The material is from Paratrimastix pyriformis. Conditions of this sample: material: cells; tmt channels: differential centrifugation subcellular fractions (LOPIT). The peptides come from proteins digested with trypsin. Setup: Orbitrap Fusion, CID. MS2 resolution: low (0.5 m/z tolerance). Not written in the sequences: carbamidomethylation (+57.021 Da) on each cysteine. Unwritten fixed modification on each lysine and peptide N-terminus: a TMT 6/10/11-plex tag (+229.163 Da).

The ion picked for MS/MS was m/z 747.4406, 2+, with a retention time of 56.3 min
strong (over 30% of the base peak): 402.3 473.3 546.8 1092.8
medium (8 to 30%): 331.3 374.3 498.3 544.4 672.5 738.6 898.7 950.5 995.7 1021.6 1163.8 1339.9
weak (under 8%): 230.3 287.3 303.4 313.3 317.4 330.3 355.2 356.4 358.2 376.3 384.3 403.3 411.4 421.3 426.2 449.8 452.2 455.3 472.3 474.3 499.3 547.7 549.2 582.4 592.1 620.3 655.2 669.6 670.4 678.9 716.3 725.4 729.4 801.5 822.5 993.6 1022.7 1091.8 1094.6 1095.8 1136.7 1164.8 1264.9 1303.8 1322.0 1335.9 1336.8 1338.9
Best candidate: TAPPPEQAPK 99%
PTMs: only the fixed ones
Chemical formula: C62[13C]8H114N14[15N]2O19
Precursor error: +0.8 ppm
Matched intensity: 83%
Cleavages seen: 8 of 9
Taxon: Paratrimastix pyriformis
Order taken from the database: P5-E6
Fragment annotation: [(303.4, "a1"), (331.3, "b1"), (358.2, "y1-H2O"), (374.3, "a2"), (376.3, "y1"), (384.3, "b2-H2O"), (402.3, "b2"), (403.3, "b2 isotope"), (449.8, "y6++"), (455.3, "y2-H2O"), (473.3, "y2"), (474.3, "y2 isotope"), (498.3, "y7++"), (544.4, "y3"), (546.8, "y8++"), (582.4, "y9++"), (672.5, "y4"), (738.6, "p-H2O++"), (822.5, "b6"), (898.7, "y6"), (950.5, "b7"), (995.7, "y7"), (1021.6, "b8"), (1022.7, "b8 isotope"), (1092.8, "y8"), (1163.8, "y9"), (1164.8, "y9 isotope")]